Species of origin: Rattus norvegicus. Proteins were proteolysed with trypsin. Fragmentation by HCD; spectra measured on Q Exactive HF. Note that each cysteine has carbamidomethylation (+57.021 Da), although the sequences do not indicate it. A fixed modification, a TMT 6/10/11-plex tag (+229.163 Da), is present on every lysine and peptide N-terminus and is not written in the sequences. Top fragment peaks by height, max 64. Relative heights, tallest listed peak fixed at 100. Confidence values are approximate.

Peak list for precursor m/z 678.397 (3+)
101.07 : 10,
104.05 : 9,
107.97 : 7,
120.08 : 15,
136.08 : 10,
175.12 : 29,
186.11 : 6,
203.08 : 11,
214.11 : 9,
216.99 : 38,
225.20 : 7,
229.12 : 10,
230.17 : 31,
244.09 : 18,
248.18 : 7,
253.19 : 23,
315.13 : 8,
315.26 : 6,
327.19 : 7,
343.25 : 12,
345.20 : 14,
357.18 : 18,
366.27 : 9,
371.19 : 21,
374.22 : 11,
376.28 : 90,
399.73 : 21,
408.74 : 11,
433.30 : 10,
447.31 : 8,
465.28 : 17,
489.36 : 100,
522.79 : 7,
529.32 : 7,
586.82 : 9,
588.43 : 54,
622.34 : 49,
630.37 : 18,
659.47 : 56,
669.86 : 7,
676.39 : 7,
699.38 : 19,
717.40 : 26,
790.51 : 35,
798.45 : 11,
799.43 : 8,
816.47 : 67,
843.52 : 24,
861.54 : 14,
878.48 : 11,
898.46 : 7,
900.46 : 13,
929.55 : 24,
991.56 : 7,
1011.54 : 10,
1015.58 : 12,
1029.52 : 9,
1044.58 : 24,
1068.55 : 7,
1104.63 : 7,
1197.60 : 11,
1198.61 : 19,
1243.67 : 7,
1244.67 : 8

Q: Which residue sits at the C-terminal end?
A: Lysine (K).

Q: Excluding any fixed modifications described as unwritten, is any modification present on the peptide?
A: Yes. The peptide carries the following: deamidation on N8.

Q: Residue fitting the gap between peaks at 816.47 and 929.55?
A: A residue mass of 113.08, that of leucine or isoleucine (L/I), matches the observed gap of 113.08.

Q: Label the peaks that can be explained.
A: {"y_2": 489.36, "y_1": 376.28, "b_6": 816.47, "y_4": 659.47, "y_3": 588.43, "y_5": 790.51, "cleaved tag": 230.17, "b_5": 717.40, "b_8": 1044.58, "b_7": 929.55, "b_5-H2O": 699.38, "b_4": 630.37, "int(LN[+0.9840]Q)": 357.18, "int(N[+0.9840]Q)": 244.09, "y_6": 861.54, "b_6-H2O": 798.45, "int(AM)": 203.08, "imm. Q": 101.07, "int(LN[+0.9840])": 229.12, "imm. M": 104.05, "int(N[+0.9840]QA)": 315.13, "b_10 iso1": 1244.67, "b_10": 1243.67, "y_8": 1104.63}

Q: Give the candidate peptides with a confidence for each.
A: TEGLSVLN[+0.9840]QAMAVIK
Confidence in the match: high, 99%

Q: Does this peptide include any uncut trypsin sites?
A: No, none.

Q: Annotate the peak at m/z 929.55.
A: Identity of m/z 929.55: b_7 - the first 7 residues (TEGLSVL), charge 1+.

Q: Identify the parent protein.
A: Eukaryotic translation initiation factor 2 subunit 1 (Eif2s1, P68101), residues 245 to 259.

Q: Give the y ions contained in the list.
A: y1, y2, y3, y4, y5, y6 and y8.